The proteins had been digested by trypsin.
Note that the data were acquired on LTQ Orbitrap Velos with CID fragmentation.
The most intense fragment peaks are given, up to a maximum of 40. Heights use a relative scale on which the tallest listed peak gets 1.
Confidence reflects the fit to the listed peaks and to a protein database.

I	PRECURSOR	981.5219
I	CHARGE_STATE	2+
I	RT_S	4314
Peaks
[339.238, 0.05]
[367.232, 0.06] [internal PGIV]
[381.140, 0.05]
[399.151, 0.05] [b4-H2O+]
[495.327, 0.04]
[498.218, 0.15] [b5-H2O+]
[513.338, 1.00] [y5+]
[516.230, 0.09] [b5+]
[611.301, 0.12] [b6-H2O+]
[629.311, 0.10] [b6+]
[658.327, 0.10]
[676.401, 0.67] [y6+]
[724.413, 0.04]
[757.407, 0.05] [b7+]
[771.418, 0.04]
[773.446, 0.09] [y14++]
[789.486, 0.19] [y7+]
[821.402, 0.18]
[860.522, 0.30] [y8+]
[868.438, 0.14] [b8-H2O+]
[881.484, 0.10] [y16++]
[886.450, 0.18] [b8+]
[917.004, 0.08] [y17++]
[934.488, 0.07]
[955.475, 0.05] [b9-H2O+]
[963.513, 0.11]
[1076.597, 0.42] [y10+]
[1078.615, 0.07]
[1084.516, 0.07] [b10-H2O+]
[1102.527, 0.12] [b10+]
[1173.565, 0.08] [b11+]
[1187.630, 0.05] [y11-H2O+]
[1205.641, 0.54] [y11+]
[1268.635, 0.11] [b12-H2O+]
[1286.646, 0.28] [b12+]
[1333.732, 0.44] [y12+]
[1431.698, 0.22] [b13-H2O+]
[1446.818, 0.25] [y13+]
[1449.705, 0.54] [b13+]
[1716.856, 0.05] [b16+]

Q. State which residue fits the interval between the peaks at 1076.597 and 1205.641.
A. The distance between the peaks is 129.044, which fits the residue mass of glutamate (E), 129.043.

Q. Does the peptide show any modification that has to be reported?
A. Yep: deamidation on Q4.

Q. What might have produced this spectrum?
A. EASQ[+0.9840]VIKESEALYPGIVK
Match confidence: 98%

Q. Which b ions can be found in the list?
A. b5, b6, b7, b8, b10, b11, b12, b13 and b16.

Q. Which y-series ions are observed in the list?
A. y5, y6, y7, y8, y10, y11, y12, y13, y14, y16 and y17.